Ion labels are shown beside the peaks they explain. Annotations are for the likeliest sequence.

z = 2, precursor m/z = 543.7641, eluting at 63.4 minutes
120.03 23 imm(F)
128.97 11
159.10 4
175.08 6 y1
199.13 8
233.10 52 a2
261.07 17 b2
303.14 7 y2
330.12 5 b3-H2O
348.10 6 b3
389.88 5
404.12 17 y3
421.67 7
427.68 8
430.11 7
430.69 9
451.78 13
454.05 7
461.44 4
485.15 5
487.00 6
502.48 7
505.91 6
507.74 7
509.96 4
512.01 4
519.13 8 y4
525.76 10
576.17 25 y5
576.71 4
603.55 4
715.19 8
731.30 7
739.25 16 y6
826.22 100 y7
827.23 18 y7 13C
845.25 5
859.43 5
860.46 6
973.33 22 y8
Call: LFSYGDTQR (firm, 99%)
PTMs: none
Cleavages seen: 8 of 8
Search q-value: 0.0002
Protein's organism: Cupriavidus necator
Neutral mass: 1085.514 Da
Order not fixed by the main ion series: none

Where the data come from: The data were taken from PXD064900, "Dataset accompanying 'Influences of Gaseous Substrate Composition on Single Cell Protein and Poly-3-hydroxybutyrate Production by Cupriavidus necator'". In terms of species, the sample is from Cupriavidus necator H16. Conditions of this sample: strain: H16 (ATCC 17699); material: cell pellet; medium: defined minimal medium DSM 55 modified. Digestion protease: trypsin. Measurements were performed with Orbitrap Fusion Lumos as the instrument. Expect fragment mass errors of up to 0.5 m/z.